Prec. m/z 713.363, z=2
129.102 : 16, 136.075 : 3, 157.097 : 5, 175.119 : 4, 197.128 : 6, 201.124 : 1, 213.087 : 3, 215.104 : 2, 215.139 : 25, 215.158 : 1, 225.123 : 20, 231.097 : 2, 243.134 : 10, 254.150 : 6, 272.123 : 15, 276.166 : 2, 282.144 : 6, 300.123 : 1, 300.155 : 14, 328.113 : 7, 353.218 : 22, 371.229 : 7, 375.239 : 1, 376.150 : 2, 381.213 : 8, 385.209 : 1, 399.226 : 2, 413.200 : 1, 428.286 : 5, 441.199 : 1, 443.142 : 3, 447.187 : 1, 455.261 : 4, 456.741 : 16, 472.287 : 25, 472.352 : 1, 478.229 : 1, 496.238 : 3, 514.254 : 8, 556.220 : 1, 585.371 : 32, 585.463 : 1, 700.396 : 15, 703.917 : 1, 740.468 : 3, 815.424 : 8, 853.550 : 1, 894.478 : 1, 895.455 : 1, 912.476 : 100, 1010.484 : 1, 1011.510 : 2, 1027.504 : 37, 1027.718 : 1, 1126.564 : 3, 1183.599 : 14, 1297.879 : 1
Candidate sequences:
  ELGVDPDDLPVTR - 99%
PTMs: none
Molecular formula: C61H100N16O23
Share of listed intensity explained: 88%
Source protein: KICSTOR complex protein ITFG2 (ITFG2, Q969R8)
Taxon: Homo sapiens
Residues the ladder does not order: E1-L2
Fragment ions: 129.102 = internal GV-CO | 157.097 = internal GV | 175.119 = y1 | 197.128 = internal PV | 201.124 = internal VT | 213.087 = internal DP | 215.104 = internal VD | 215.139 = a2 | 225.123 = b2-H2O | 243.134 = b2 | 272.123 = internal GVD | 276.166 = y2 | 282.144 = b3-H2O | 300.155 = b3 | 328.113 = internal DPD | 371.229 = a4 | 375.239 = y3 | 381.213 = b4-H2O | 385.209 = internal LGVD | 399.226 = b4 | 441.199 = internal PDDL | 443.142 = internal DPDD | 455.261 = y4-NH3 | 456.741 = y8 2+ | 472.287 = y4 | 496.238 = b5-H2O | 514.254 = b5 | 585.371 = y5 | 700.396 = y6 | 815.424 = y7 | 895.455 = y8-NH3 | 912.476 = y8 | 1010.484 = y9-NH3 | 1027.504 = y9 | 1126.564 = y10 | 1183.599 = y11

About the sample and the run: Taxonomy: Homo sapiens. The method of fragmentation was HCD.